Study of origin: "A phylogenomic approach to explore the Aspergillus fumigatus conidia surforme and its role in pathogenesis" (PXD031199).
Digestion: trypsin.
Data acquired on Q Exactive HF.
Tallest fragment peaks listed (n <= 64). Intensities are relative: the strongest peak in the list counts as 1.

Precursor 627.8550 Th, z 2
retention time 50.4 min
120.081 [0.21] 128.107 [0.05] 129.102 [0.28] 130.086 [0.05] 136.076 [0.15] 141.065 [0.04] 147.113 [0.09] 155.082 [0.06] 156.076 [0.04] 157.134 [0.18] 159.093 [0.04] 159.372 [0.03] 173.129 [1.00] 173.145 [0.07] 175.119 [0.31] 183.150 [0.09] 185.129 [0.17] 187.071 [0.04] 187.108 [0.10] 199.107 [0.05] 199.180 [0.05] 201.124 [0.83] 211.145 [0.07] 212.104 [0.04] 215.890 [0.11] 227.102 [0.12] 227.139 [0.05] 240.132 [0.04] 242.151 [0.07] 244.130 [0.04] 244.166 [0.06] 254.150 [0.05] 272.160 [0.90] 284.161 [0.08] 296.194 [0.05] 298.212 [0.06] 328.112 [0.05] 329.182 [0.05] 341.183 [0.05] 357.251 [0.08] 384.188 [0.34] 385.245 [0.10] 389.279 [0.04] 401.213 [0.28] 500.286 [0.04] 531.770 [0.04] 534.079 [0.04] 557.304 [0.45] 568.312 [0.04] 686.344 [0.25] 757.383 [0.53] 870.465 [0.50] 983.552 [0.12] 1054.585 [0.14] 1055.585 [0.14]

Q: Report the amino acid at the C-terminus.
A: Arginine [R].

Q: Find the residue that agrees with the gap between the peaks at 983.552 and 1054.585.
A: The gap comes to 71.033. The residue that fits is alanine (A), residue mass 71.037.

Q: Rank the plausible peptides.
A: SIAIIAEGVPER (prob. 0.99)

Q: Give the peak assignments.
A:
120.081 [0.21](?) 128.107 [0.05](?) 129.102 [0.28](?) 130.086 [0.05](?) 136.076 [0.15](?) 141.065 [0.04](?) 147.113 [0.09](?) 155.082 [0.06](?) 156.076 [0.04](?) 157.134 [0.18](IA-CO internal) 159.093 [0.04](?) 159.372 [0.03](?) 173.129 [1.00](a2) 173.145 [0.07](?) 175.119 [0.31](y1) 183.150 [0.09](?) 185.129 [0.17](IA internal) 187.071 [0.04](EG internal) 187.108 [0.10](?) 199.107 [0.05](PE-CO internal) 199.180 [0.05](?) 201.124 [0.83](b2) 211.145 [0.07](?) 212.104 [0.04](?) 215.890 [0.11](?) 227.102 [0.12](PE internal) 227.139 [0.05](?) 240.132 [0.04](?) 242.151 [0.07](?) 244.130 [0.04](?) 244.166 [0.06](a3) 254.150 [0.05](b3-H2O) 272.160 [0.90](b3) 284.161 [0.08](?) 296.194 [0.05](?) 298.212 [0.06](IAI internal) 328.112 [0.05](?) 329.182 [0.05](?) 341.183 [0.05](?) 357.251 [0.08](a4) 384.188 [0.34](y3-NH3) 385.245 [0.10](b4) 389.279 [0.04](?) 401.213 [0.28](y3) 500.286 [0.04](y4) 531.770 [0.04](?) 534.079 [0.04](?) 557.304 [0.45](y5) 568.312 [0.04](?) 686.344 [0.25](y6) 757.383 [0.53](y7) 870.465 [0.50](y8) 983.552 [0.12](y9) 1054.585 [0.14](y10) 1055.585 [0.14](y10 M+1)

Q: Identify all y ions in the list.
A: y1, y3, y4, y5, y6, y7, y8, y9 and y10.

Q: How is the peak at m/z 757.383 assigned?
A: The peak at m/z 757.383 belongs to y7, i.e. the last 7 residues (AEGVPER), charge 1+.

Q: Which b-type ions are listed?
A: b2, b3 and b4.

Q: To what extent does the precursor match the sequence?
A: The error is -2.0 ppm relative to the theoretical m/z of 627.8563.